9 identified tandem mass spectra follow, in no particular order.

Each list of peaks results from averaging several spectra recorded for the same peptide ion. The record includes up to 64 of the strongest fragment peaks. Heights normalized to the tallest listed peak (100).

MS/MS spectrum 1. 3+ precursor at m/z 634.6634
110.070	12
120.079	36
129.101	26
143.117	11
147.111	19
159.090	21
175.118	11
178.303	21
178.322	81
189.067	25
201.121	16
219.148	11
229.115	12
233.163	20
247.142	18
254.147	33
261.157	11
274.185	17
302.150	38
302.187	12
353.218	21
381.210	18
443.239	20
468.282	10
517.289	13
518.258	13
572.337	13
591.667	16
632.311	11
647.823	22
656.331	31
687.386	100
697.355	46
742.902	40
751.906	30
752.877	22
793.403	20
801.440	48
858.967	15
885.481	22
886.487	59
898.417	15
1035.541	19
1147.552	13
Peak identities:
y1 +K	147.111
y5	517.289
y8 +PDR	885.481
y8 2+	443.239
y10 +FD	1147.552
y11 2+ +F	647.823
y12 2+ +V	697.355
b4	381.210
y1-H2O	129.101
y13-NH3 2+	752.877
a3	254.147
a4	353.218
imm. F	120.079
Peptide call: E[Glu->pyro-Glu]GIVQVFFDPDRADALK
Probability correct: 0.90
Other candidates: nothing close
Chemical formula: C87H132N22O26
Monoisotopic mass: 1900.9683 Da

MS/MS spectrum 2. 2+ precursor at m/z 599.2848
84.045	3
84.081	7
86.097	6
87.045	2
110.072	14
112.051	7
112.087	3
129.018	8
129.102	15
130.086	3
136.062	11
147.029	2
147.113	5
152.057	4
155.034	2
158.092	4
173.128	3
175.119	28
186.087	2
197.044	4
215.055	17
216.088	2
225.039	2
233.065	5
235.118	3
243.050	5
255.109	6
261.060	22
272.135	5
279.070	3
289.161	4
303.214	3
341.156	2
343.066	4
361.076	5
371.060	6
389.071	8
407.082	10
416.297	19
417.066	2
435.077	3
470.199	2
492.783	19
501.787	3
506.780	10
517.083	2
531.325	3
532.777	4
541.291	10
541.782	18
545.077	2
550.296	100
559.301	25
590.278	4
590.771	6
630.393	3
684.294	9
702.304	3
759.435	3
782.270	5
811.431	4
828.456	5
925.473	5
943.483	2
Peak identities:
y1 +R	175.119
y2 +K	303.214
y3 +L	416.297
y4 +D	531.325
y5 +V	630.393
y6 +E	759.435
b2 +DR	272.135
b6	782.270
y1-NH3	158.092
y7-H3PO4	828.456
y8-H3PO4 2+	492.783
b2-NH3	255.109
b3-H3PO4	341.156
b4-H3PO4	470.199
b6-H3PO4	684.294
b8-H3PO4	925.473
prec-H3PO4 2+	550.296
prec-H2O 2+	590.278
prec-NH3 2+	590.771
imm. E-H2O	84.045
imm. K-NH3	84.081
imm. L/I	86.097
imm. R-NH3	112.087
Peptide call: DRS[Phospho]EVDLKR
Probability correct: 0.99
Other candidates: nothing close
Chemical formula: C45H81N16O20P
Monoisotopic mass: 1196.5551 Da

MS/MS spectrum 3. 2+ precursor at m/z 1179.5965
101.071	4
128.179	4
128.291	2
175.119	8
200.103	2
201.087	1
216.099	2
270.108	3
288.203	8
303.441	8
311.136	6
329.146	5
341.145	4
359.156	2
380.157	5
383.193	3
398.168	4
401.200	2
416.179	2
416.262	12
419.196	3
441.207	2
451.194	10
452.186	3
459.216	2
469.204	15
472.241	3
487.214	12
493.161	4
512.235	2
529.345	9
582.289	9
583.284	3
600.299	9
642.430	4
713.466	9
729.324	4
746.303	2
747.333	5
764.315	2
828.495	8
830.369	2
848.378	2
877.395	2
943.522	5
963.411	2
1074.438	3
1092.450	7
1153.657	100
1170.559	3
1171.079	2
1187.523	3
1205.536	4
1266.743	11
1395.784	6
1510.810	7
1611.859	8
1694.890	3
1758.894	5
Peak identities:
y1 +R	175.119
y2 +L	288.203
y3 +Q	416.262
y4 +L	529.345
y5 +L	642.430
y6 +A	713.466
y7 +D	828.495
y8 +D	943.522
y10 +PL	1153.657
y11 +I	1266.743
y12 +E	1395.784
y13 +D	1510.810
y14 +T	1611.859
y15 +M[Oxidation]	1758.894
b2 +EA	201.087
b3 +Q	329.146
b4 +S	416.179
b5 +A	487.214
b6 +I	600.299
b7 +M[Oxidation]	747.333
b8 +T	848.378
b9 +D	963.411
b10 +E	1092.450
b11 +I	1205.536
y15-CH4SO	1694.890
b3-H2O	311.136
b4-H2O	398.168
b5-H2O	469.204
b6-H2O	582.289
b7-H2O	729.324
b8-H2O	830.369
b10-H2O	1074.438
b11-H2O	1187.523
a5	459.216
prec-NH3 2+	1171.079
internal-AQ	200.103
internal-QS	216.099
internal-SAIM[Oxidation]	419.196
internal-M[Oxidation]TDE	493.161
internal-PLDDA	512.235
imm. Q	101.071
b6-H2O isotope	583.284
Peptide call: EAQSAIM[Oxidation]TDEIPLDDALLQLR
Probability correct: 0.99
Other candidates: nothing close
Chemical formula: C100H168N26O37S
Monoisotopic mass: 2357.1784 Da

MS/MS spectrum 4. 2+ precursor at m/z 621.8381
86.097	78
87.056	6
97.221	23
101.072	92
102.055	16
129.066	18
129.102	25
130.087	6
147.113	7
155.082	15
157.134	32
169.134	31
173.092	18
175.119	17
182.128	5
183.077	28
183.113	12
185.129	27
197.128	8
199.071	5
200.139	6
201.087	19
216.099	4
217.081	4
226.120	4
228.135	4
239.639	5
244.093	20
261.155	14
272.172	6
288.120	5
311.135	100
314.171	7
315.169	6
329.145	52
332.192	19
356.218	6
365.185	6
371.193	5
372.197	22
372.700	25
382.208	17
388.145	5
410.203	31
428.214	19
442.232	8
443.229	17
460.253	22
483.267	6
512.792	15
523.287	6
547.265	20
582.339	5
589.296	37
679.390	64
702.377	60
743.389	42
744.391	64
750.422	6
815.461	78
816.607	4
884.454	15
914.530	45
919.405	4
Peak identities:
y1 +K	147.113
y2 +N	261.155
y3 +A	332.192
y4 +Q	460.253
y5 +E	589.296
y6 +I	702.377
y7 +I	815.461
y8 +V	914.530
b2 +EA	201.087
b3 +Q	329.145
b4 +V	428.214
y1-H2O	129.102
y1-NH3	130.087
y3-NH3	315.169
y4-NH3	443.229
y9-H2O 2+	512.792
b2-H2O	183.077
b3-H2O	311.135
b4-H2O	410.203
b5-H2O	523.287
a1	102.055
a2	173.092
internal-QV-CO	200.139
internal-QV	228.135
internal-IIE	356.218
internal-IEQ	371.193
internal-IEQA	442.232
imm. L/I	86.097
imm. N	87.056
imm. Q	101.072
Peptide call: EAQVIIEQANK
Probability correct: 0.99
Other candidates: nothing close
Chemical formula: C53H91N15O19
Monoisotopic mass: 1241.6616 Da

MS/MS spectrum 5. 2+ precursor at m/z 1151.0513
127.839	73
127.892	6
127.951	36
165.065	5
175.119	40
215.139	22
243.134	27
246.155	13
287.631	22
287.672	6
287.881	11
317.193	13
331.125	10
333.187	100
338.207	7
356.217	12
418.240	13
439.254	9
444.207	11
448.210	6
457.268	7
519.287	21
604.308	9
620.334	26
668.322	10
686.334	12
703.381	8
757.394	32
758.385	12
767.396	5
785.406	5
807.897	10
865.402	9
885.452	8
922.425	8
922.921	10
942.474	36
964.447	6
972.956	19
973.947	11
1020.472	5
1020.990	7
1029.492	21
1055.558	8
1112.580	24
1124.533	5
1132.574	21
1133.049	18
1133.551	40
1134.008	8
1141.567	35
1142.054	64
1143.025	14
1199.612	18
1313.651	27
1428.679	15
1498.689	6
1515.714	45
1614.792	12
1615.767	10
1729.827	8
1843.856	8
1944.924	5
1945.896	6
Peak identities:
y1 +R	175.119
y2 +A	246.155
y3 +A	317.193
y4 +T	418.240
y5 +T	519.287
y6 +T	620.334
y7 +H	757.394
y8 +Q	885.452
y9 +G	942.474
y10 +L	1055.558
y11 +G	1112.580
y12 +S	1199.612
y13 +N	1313.651
y14 +D	1428.679
y15 +S	1515.714
y16 +V	1614.792
y16 2+	807.897
y17 2+ +D	865.402
y18 2+ +N[Deamidated]	922.921
y19 +T	1945.896
b2 +EI	243.134
b3 +L	356.217
b4 +T	457.268
y15-NH3	1498.689
y19-H2O 2+	964.447
y20-H2O 2+	1020.990
b3-H2O	338.207
b4-H2O	439.254
a2	215.139
prec-H2O 2+	1142.054
y7 isotope	758.385
Peptide call: EILTN[Deamidated]DVSDNSGLGQHTTTAAR
Probability correct: 0.99
Other candidates: nothing close
Chemical formula: C93H153N29O39
Monoisotopic mass: 2300.0880 Da

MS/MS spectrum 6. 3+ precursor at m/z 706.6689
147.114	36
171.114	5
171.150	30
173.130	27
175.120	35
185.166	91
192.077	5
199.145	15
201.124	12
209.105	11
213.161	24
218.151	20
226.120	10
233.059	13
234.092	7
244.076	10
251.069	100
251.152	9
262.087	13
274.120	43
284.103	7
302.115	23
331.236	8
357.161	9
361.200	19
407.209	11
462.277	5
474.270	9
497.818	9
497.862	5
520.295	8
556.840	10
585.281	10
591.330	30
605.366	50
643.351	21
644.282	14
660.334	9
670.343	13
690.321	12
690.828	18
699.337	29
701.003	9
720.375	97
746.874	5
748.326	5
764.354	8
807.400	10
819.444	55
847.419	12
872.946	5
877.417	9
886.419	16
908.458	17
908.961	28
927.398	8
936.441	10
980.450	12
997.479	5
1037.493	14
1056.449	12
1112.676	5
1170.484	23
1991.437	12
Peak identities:
y1 +R	175.120
y3 +TM	407.209
y4 +I	520.295
y5 +A	591.330
y6 +E	720.375
y7 +V	819.444
y8 2+ +K	474.270
b2 +DW	302.115
b5 +ADR	644.282
b8 +PGE	927.398
b9 +E	1056.449
y14-NH3 2+	807.400
b2-H2O	284.103
a2	274.120
prec-NH3 3+	701.003
Peptide call: DWADRPGEEN[Deamidated]KVEAITMR
Probability correct: 0.99
Other candidates: nothing close
Chemical formula: C89H140N26O32S
Monoisotopic mass: 2116.9848 Da

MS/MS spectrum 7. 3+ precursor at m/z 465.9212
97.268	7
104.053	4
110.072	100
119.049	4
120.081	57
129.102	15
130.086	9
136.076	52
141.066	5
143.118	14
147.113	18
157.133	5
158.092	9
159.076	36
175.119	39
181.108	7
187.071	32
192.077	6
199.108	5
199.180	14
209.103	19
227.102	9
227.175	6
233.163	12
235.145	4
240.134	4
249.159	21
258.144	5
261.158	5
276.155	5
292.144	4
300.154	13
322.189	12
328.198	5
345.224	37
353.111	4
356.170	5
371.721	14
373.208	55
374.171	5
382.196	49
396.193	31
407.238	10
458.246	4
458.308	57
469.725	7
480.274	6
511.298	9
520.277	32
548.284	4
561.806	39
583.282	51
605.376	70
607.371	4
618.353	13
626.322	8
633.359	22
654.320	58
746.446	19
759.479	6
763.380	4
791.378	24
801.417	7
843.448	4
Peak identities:
y1 +R	175.119
y3 +GL	345.224
y4 +I	458.308
y5 +F	605.376
y6 2+ +H	371.721
y7 2+ +A	407.238
b5	583.282
b5 2+	292.144
b6 +A	654.320
b7 +H	791.378
b7 2+	396.193
b8 2+ +F	469.725
y1-NH3	158.092
y3-NH3	328.198
a6	626.322
a7	763.380
internal-DA-CO	159.076
internal-AH-CO	181.108
internal-DA	187.071
internal-AH	209.103
internal-FI-CO	233.163
internal-FI	261.158
internal-AHF	356.170
imm. H	110.072
imm. F	120.081
Peptide call: E[Glu->pyro-Glu]SIRDAHFIGLR
Probability correct: 0.99
Other candidates: nothing close
Chemical formula: C62H98N20O17
Monoisotopic mass: 1394.7419 Da

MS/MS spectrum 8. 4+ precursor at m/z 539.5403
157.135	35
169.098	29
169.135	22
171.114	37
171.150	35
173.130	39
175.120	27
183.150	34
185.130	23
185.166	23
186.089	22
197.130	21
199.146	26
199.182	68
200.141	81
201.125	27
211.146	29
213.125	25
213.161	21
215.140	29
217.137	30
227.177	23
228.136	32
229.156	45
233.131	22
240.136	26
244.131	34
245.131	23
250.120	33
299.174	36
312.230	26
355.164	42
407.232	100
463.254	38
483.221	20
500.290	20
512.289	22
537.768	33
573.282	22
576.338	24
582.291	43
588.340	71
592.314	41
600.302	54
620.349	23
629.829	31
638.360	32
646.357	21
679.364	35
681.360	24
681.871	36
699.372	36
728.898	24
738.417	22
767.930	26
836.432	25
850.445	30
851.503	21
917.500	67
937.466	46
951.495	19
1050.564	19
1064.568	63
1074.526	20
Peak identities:
y3 +PYK	407.232
y9	937.466
y10 +H	1074.526
y10 2+	537.768
y11 2+ +A	573.282
y12 2+ +L	629.829
y13 2+ +V	679.364
y14 2+ +V	728.898
b6	600.302
b7 +V	699.372
b14 2+	681.871
b15 2+ +L	738.417
b2-H2O	240.136
b5-H2O	483.221
b6-H2O	582.291
b7-H2O	681.360
internal-VVL	312.230
Peptide call: EKGADVVVVLAHSGLSADPYK
Probability correct: 0.99
Other candidates: nothing close
Chemical formula: C96H155N25O31
Monoisotopic mass: 2154.1321 Da

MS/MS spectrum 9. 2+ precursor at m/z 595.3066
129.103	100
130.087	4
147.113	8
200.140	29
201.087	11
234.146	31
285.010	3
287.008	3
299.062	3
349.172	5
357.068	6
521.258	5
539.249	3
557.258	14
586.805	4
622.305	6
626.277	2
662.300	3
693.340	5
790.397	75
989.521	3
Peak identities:
y1 +K	147.113
y2 +S	234.146
y3 +D	349.172
y5 +TA	521.258
y6 +T	622.305
y7 +A	693.340
y8 +P	790.397
y10 +AK	989.521
b2 +EA	201.087
y1-H2O	129.103
y1-NH3	130.087
internal-AK	200.140
internal-PATTAD	557.258
Peptide call: EAAKPATTADSK
Probability correct: 0.99
Other candidates: nothing close
Chemical formula: C49H84N14O20
Monoisotopic mass: 1188.5986 Da

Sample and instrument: The sample derives from Escherichia coli. Fragmentation | HCD.